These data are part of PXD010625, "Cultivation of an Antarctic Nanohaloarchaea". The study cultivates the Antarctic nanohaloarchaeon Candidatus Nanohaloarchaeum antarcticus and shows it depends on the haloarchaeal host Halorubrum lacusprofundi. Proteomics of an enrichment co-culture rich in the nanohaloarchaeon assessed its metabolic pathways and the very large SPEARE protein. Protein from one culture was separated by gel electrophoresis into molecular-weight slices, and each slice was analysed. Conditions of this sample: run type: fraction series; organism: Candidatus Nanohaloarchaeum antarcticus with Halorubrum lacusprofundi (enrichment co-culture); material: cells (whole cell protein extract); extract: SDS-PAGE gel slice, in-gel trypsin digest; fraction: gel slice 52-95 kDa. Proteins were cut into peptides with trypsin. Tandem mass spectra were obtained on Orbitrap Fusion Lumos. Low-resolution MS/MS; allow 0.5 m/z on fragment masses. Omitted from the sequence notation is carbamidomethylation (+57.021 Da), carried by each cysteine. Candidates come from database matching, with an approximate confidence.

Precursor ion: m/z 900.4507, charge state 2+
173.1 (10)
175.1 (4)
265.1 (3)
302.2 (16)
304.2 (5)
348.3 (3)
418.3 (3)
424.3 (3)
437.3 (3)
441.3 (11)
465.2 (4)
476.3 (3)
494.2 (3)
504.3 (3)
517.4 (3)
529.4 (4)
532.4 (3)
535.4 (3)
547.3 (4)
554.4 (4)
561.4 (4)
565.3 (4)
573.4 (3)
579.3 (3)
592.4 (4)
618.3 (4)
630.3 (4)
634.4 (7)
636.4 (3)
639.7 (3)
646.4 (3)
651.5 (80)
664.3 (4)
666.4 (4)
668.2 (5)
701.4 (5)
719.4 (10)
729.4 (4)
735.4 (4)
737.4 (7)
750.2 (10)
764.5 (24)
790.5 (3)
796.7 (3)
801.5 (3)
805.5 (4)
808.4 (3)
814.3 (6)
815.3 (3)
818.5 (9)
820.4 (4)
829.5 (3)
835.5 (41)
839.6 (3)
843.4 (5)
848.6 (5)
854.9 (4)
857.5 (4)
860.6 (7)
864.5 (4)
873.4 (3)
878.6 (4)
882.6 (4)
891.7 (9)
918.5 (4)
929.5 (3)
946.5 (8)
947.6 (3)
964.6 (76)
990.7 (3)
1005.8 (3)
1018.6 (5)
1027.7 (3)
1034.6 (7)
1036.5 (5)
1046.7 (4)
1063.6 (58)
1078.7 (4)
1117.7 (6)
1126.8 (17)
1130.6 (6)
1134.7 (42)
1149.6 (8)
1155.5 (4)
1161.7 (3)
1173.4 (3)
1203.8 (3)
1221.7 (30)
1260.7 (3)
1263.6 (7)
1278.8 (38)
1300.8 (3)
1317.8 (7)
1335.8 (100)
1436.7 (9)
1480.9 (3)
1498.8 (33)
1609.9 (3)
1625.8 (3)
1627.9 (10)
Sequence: TAEYGGSAVEALPIHER
P(correct): 0.99
Modified residues: none | Formula: C78H122N22O27 | Monoisotopic mass: 1798.8850 Da | Bond coverage: 15 of 16 | Neutral mass: 1798.887 Da
Peak assignments: 173.1 [b2], 175.1 [y1], 302.2 [b3], 304.2 [y2], 424.3 [y3-NH3], 437.3 [a4], 441.3 [y3], 465.2 [b4], 494.2 [a5], 504.3 [b5-H2O], 532.4 [y9++], 554.4 [y4], 561.4 [b6-H2O], 579.3 [b6], 634.4 [y5-NH3], 651.5 [y5], 666.4 [b7], 719.4 [b8-H2O], 737.4 [b8], 750.2 [y14++], 764.5 [y6], 808.4 [a9], 818.5 [y7-NH3 or b9-H2O], 835.5 [y7], 891.7 [precursor-H2O++], 946.5 [y8-H2O], 964.6 [y8], 1018.6 [b11-H2O], 1036.5 [b11], 1046.7 [y9-NH3], 1063.6 [y9], 1117.7 [y10-NH3], 1134.7 [y10], 1149.6 [b12], 1203.8 [y11-H2O], 1221.7 [y11], 1260.7 [y12-H2O], 1278.8 [y12], 1317.8 [y13-H2O], 1335.8 [y13], 1480.9 [y14-H2O], 1498.8 [y14], 1609.9 [y15-H2O], 1625.8 [b16], 1627.9 [y15]